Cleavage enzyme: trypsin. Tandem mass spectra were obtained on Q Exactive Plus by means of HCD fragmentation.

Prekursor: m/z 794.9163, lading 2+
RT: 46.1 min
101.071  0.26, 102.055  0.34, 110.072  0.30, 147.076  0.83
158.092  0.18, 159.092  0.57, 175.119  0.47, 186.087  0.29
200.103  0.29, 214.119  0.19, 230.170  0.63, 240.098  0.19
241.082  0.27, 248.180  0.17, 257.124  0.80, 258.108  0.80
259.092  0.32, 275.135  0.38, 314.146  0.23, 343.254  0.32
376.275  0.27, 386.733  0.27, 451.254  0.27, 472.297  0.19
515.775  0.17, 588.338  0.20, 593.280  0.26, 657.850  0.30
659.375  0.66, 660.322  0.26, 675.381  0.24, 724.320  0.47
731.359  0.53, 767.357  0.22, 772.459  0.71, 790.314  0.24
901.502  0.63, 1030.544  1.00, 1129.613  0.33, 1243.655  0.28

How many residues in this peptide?
12 residues in total.

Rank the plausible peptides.
(tmt)-LMNALEEVNAQQ, very strong

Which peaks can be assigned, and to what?
147.08 is y1, 275.14 is y2, 343.25 is b1, 588.34 is b3, 659.38 is b4, 772.46 is b5, 901.50 is b6, 1030.54 is b7, 1129.61 is b8, 1243.66 is b9, 257.12 is y2-H2O, 258.11 is y2-NH3, 314.15 is internal NAQ, 101.07 is Q immonium, 102.06 is E immonium, 230.17 is tag ion